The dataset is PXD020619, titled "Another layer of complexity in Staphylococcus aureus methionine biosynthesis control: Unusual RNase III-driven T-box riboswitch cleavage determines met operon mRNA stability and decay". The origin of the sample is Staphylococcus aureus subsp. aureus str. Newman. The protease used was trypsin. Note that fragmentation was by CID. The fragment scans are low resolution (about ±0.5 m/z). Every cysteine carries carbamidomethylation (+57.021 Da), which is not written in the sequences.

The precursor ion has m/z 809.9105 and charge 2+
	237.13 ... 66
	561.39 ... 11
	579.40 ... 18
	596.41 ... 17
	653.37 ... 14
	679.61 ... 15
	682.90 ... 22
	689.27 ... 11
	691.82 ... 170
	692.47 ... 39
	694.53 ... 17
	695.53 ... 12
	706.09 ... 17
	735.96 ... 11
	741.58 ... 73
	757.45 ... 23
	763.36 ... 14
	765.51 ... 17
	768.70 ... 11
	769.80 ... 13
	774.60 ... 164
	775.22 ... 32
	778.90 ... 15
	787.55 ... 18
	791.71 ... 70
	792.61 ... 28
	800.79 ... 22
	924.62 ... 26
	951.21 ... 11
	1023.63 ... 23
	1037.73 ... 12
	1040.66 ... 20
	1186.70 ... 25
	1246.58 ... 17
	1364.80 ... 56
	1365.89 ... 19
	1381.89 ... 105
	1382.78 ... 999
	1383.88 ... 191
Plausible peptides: {"HVPVYVTEDMVGHK(+8.01)": "confident, 99%"}
Mods: a heavy SILAC label on K14
Elemental formula: C66[13C]6H111N17[15N]2O21S
Theoretical neutral mass: 1617.8065 Da
Mass error: -0.0 ppm
Explained intensity: 70%
Cleavages seen: 6 of 13
Protein's organism: Staphylococcus aureus
Peak annotations:
b2	237.13
b5	596.41
y12-H2O++	682.90
y12++	691.82
y13++	741.58
y8	924.62
y9	1023.63
b9	1040.66
y10	1186.70
y12-H2O	1364.80
y12-H2O iso1	1365.89
y12	1382.78
y12 iso1	1383.88